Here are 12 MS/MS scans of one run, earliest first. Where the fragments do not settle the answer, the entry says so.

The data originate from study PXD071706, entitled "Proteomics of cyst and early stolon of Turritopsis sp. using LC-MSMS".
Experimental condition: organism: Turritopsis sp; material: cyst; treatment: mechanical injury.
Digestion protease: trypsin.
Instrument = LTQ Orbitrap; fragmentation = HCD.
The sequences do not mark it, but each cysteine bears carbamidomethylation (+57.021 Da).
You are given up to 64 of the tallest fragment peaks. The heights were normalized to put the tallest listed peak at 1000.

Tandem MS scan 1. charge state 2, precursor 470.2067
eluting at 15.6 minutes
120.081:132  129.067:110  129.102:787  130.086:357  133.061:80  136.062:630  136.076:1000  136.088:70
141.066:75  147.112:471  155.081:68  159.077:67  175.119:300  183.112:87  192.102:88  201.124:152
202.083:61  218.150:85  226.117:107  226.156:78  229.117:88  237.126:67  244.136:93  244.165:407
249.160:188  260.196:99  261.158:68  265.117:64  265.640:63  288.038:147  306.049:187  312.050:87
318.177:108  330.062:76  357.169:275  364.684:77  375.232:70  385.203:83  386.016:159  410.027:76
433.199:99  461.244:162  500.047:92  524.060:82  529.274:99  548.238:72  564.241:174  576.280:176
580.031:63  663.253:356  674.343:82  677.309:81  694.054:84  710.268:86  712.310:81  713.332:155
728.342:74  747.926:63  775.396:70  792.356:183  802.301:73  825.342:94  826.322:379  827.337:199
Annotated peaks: 136.076 Imm-Y | 129.102 y1-H2O | 147.112 y1 | 826.322 y7 | 130.086 y1-NH3 | 663.253 y6 | 249.160 a2 | 318.177 y3 | 433.199 y4 | 548.238 y5 | 261.158 y2
Matches:
  IYDDDGNK (confidence 98%)

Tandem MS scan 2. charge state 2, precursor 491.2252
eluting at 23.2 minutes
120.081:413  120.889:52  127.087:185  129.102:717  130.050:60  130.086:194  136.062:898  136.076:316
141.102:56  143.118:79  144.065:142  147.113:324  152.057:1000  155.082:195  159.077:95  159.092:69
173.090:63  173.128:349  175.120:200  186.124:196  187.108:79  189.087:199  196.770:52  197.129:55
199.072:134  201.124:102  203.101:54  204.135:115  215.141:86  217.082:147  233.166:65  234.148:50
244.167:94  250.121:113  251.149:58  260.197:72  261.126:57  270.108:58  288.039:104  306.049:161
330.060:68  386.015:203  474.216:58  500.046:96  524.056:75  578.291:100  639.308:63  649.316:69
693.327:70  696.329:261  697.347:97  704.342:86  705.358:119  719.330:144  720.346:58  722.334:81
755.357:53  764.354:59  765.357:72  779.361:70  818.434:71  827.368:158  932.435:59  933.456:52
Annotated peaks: no assignments
Matches: unidentified

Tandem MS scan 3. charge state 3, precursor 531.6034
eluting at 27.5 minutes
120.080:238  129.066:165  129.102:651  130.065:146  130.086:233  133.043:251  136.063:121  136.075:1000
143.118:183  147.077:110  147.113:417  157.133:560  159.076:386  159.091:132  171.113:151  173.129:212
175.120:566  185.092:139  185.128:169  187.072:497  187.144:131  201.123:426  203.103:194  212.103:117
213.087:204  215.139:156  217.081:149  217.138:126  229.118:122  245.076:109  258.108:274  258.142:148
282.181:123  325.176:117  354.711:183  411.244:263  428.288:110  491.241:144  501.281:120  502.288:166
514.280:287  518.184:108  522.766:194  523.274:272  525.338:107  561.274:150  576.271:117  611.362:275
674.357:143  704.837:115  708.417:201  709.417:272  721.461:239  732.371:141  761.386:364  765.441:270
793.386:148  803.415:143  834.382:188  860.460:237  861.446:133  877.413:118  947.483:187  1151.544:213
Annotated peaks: no assignments
Matches: unassigned

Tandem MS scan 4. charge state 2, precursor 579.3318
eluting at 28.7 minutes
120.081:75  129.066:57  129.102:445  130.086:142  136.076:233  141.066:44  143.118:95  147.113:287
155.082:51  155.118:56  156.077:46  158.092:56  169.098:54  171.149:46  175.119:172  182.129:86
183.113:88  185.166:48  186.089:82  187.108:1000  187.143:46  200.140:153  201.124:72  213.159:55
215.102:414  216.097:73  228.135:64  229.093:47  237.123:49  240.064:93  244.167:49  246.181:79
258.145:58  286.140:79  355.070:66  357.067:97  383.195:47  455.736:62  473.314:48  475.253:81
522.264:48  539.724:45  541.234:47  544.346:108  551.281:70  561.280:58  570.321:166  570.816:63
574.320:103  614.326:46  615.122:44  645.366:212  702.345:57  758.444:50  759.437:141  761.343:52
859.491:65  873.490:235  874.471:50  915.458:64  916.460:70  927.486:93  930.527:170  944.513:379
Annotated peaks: 129.102 y1-H2O | 147.113 y1 | 645.366 y7 | 930.527 y10 | 570.321 prec-H2O++ | 200.140 a2 | 130.086 y1-NH3 | 574.320 y6 | 475.253 y5 | 859.491 y9 | 228.135 b2 | 570.816 prec-NH3++ | 258.145 y2-H2O | 758.444 y8 | 383.195 b4-NH3
Matches:
  QVATLAVAGAEK (confidence 98%)

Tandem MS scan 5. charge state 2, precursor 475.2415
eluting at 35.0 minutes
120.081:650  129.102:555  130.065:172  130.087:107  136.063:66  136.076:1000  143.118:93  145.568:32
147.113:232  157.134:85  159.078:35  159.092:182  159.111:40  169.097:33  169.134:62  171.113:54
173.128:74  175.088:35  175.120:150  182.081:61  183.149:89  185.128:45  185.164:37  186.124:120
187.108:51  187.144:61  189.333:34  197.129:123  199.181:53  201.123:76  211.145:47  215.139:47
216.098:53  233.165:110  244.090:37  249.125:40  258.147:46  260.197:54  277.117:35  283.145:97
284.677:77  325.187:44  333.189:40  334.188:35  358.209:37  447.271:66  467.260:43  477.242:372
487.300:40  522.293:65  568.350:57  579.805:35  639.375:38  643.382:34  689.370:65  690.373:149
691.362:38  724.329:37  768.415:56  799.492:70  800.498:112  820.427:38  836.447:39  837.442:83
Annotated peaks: no assignments
Matches: no reliable match

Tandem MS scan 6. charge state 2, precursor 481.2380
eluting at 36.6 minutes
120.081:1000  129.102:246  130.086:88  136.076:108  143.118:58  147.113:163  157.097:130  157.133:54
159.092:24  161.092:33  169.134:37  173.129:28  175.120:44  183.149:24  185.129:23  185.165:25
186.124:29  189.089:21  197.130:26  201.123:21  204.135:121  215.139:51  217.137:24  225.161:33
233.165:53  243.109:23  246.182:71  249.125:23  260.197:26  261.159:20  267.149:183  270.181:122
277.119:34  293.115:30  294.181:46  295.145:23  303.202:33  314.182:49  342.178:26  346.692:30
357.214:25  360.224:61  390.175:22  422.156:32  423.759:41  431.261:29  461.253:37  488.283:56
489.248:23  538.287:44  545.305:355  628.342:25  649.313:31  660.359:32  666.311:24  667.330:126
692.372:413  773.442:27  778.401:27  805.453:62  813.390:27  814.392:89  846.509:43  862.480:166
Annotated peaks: 120.081 Imm-F | 129.102 y1-H2O | 267.149 a2 | 147.113 y1 | 667.330 y5 | 136.076 Imm-Y | 814.392 y6 | 130.086 y1-NH3 | 246.182 y2 | 538.287 y4 | 422.156 int(EYE) | 357.214 y3-H2O | 295.145 b2
Matches:
  FFEYEVK (confidence 80%)
  another sequence or form (confidence 20%)

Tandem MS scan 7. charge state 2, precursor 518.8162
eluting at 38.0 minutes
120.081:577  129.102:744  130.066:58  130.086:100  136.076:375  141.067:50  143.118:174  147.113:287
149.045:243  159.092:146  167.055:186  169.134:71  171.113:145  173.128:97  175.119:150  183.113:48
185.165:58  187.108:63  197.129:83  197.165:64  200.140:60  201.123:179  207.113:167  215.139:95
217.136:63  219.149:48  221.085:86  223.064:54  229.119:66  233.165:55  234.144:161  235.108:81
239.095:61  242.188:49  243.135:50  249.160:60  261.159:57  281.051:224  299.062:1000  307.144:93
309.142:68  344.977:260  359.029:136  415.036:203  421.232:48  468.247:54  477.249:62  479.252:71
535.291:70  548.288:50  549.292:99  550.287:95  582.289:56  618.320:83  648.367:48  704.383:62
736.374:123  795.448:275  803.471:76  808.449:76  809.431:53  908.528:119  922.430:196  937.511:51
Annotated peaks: 129.102 y1-H2O | 120.081 Imm-F | 147.113 y1 | 795.448 y7 | 234.144 y2 | 908.528 y8 | 130.086 y1-NH3 | 803.471 b7 | 535.291 y5 | 242.188 b2 | 648.367 y6
Matches:
  KLFIGMLSK (confidence 90%)

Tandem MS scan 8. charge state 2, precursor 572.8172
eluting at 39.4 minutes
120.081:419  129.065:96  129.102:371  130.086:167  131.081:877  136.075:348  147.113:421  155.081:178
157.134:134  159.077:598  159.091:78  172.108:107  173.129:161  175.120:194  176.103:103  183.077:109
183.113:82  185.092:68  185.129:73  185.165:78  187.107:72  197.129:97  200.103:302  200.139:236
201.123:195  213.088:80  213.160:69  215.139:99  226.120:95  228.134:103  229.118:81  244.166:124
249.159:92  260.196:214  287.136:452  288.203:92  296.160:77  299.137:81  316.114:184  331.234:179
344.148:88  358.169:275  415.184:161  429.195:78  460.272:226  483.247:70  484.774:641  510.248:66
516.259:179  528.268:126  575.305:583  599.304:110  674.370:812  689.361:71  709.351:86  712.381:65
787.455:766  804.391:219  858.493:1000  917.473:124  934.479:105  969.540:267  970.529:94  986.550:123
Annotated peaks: 858.493 y8 | 131.081 a2 | 674.370 y6 | 787.455 y7 | 484.774 y9-H2O++ | 159.077 b2 | 575.305 y5 | 287.136 b3 | 147.113 y1 | 129.102 y1-H2O | 200.103 int(AQ) | 358.169 b4 | 460.272 y4 | 260.196 y2 | 316.114 int(DEA) | 331.234 y3 | 130.086 y1-NH3 | 415.184 int(VDEA) | 157.134 int(AI-CO) | 986.550 y9 | 172.108 int(AQ-CO) | 344.148 int(VDE) | 185.165 int(IV-CO) | 429.195 int(DEAL) | 185.129 int(AI) | 213.160 int(IV)
Matches:
  SAQAIVDEALK (confidence 99%)

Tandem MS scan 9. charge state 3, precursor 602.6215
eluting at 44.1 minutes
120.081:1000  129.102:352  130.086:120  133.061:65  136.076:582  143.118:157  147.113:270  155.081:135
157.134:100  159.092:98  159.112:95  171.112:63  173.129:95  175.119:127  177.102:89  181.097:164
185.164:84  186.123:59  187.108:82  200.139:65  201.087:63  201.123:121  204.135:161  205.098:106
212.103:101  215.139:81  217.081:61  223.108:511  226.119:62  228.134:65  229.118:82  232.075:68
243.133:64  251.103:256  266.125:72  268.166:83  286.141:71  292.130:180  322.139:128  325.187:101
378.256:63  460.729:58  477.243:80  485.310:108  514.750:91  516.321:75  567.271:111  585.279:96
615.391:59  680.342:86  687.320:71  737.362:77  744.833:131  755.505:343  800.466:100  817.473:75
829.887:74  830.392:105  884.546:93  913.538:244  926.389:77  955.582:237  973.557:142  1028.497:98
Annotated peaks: 120.081 Imm-F | 129.102 y1-H2O | 147.113 y1 | 204.135 y2 | 744.833 y13++ | 130.086 y1-NH3 | 205.098 b2 | 830.392 y15++ 13C | 177.102 a2 | 187.108 y2-NH3 | 829.887 y15++ | 687.320 y12++ | 286.141 int(GID) | 186.123 y2-H2O
Matches:
  FGIDMNTDHTLEEVGK (confidence 90%)

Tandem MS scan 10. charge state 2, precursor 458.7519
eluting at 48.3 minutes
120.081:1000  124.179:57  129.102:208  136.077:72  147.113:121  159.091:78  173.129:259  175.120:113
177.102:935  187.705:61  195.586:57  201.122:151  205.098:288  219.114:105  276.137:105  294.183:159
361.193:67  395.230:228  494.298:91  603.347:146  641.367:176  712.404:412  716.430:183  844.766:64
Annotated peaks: 120.081 Imm-F | 177.102 a2 | 712.404 y6 | 205.098 b2 | 173.129 int(VT-CO) | 395.230 y3 | 129.102 y1-H2O | 641.367 y5 | 294.183 y2 | 201.122 int(VT) | 147.113 y1 | 219.114 int(FA) | 276.137 b3 | 494.298 y4
Matches:
  GFAFVTFK (confidence 95%)

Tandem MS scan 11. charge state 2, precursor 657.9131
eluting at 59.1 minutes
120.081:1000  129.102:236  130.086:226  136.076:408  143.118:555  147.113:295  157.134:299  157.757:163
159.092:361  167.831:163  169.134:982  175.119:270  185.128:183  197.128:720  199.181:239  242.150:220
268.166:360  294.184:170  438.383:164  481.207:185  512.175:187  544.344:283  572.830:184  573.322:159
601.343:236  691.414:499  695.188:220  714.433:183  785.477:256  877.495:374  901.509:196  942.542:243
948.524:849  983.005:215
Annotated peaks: 169.134 a2 | 197.128 b2 | 268.166 b3 | 147.113 y1 | 942.542 b9 | 129.102 y1-H2O | 601.343 b6 | 130.086 y1-NH3 | 714.433 b7
Matches:
  VPAHPVLLDILK (confidence 75%)
  another sequence or form (confidence 25%)

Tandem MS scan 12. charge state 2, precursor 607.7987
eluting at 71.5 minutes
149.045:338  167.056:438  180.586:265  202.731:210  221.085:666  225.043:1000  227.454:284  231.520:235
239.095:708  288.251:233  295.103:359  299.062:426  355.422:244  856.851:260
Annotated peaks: no assignments
Matches: no reliable match